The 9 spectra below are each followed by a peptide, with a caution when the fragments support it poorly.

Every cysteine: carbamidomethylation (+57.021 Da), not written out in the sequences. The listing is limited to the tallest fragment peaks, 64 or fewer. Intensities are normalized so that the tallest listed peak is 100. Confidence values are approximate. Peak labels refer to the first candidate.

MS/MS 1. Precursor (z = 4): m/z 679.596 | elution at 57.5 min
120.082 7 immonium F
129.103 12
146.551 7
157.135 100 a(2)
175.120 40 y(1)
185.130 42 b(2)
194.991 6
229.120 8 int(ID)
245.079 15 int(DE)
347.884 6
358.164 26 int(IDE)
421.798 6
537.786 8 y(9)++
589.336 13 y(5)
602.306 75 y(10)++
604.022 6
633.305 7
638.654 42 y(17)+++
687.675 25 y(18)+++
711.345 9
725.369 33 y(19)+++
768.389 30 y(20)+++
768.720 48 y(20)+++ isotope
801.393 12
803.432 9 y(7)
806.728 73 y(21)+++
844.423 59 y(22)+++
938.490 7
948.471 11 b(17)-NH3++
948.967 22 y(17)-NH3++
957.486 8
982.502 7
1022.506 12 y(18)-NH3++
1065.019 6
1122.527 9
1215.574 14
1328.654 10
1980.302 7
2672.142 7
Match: AIIDELFPAAAERDERDVDSVLDR
Probability: 90%
Protein's organism: Trichoplusia ni; Residues the ladder does not order: A1-I2, P8-D14, R16-D17, V18-D19, S20-D23

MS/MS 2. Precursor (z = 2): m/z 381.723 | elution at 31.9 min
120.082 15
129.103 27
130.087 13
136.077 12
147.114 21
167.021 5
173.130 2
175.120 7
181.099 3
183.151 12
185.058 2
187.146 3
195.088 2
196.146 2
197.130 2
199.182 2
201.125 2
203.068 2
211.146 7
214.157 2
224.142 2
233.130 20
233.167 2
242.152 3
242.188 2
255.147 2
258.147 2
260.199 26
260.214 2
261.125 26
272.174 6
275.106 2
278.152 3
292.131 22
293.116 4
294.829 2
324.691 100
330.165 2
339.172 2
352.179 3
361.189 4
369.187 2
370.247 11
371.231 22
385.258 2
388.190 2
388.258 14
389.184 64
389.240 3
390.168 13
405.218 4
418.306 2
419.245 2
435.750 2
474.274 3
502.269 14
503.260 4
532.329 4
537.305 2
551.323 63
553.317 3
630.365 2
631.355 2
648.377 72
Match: none found

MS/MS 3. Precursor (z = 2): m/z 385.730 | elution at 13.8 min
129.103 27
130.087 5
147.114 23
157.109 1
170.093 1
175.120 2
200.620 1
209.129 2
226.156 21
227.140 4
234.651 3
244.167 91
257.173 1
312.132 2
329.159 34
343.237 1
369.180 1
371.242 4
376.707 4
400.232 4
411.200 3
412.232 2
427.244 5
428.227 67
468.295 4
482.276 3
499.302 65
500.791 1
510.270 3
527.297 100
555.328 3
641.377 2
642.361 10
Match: unknown

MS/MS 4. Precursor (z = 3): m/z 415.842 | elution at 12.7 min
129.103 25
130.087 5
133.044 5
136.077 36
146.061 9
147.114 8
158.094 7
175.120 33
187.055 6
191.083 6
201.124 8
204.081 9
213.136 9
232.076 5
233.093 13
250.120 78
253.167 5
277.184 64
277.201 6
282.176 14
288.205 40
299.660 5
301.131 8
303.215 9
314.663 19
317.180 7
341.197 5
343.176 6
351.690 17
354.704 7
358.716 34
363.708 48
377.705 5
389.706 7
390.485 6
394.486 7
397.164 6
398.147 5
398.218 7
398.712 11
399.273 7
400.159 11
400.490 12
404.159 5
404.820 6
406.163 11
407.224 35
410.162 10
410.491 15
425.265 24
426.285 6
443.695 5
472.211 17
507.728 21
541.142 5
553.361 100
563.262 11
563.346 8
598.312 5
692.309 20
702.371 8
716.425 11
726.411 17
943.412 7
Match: unknown

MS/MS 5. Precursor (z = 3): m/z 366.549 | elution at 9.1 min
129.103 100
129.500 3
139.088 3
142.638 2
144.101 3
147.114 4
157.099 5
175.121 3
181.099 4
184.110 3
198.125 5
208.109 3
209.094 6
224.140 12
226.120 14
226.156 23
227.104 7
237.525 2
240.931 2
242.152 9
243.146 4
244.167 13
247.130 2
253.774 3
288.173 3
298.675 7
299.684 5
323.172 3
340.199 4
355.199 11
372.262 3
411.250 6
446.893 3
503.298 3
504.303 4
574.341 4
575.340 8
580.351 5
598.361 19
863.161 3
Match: unassigned

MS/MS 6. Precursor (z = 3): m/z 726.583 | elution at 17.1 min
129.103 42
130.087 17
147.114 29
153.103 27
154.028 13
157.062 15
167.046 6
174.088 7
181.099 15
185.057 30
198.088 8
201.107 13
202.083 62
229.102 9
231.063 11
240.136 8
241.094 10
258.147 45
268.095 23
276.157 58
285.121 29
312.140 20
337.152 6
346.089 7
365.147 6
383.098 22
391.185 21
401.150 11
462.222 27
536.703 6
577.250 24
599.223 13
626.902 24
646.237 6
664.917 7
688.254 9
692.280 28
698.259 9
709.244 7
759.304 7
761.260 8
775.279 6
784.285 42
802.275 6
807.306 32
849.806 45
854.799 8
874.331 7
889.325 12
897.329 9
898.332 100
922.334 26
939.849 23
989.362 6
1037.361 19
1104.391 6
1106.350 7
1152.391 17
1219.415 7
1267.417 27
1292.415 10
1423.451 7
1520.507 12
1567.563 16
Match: no peptide assigned

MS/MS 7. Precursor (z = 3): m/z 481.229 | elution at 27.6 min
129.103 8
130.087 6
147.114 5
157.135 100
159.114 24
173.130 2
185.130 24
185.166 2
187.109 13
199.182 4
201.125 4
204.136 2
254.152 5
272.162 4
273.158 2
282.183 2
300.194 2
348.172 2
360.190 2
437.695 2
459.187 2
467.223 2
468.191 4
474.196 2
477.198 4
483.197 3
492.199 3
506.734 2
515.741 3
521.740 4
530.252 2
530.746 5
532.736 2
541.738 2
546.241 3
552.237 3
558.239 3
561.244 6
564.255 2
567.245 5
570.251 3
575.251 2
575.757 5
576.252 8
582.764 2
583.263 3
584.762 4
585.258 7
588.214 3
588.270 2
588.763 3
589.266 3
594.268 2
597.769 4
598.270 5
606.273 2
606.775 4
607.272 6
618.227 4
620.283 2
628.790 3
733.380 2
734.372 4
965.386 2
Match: no peptide assigned

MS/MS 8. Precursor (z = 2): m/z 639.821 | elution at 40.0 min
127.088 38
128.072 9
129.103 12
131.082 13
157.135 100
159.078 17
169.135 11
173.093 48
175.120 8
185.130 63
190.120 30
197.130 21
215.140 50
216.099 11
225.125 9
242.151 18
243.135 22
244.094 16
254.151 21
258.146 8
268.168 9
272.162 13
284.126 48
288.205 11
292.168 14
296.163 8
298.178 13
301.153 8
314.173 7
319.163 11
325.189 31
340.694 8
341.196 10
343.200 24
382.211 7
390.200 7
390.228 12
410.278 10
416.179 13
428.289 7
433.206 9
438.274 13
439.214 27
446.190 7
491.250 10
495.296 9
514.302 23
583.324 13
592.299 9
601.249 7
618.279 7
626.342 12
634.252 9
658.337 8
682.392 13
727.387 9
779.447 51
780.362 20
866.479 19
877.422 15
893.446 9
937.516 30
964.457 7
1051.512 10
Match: none found

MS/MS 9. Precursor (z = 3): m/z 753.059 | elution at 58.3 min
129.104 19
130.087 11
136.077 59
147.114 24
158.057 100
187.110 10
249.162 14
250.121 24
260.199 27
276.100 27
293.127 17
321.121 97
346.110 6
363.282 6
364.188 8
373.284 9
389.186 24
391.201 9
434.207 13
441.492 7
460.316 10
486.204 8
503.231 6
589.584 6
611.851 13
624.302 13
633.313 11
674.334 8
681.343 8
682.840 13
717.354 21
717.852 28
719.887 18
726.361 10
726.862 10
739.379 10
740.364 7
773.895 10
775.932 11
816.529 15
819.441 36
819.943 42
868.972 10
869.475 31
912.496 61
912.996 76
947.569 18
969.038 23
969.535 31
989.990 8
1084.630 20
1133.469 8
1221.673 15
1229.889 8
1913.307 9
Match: unassigned

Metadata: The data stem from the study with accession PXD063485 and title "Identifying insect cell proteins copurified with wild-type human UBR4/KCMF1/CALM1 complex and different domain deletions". The sample was obtained from Trichoplusia ni. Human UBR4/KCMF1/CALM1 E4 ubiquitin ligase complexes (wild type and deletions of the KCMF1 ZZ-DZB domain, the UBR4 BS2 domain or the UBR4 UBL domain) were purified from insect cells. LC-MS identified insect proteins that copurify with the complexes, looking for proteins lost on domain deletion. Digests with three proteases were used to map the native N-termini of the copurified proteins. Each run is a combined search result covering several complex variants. The sample: strain: High Five cells; material: purified recombinant human UBR4/KCMF1/CALM1 complex with copurified insect proteins; extract: HisTrap affinity and size-exclusion purification. Protein cleavage by trypsin. These are HCD spectra acquired on Orbitrap Exploris 480.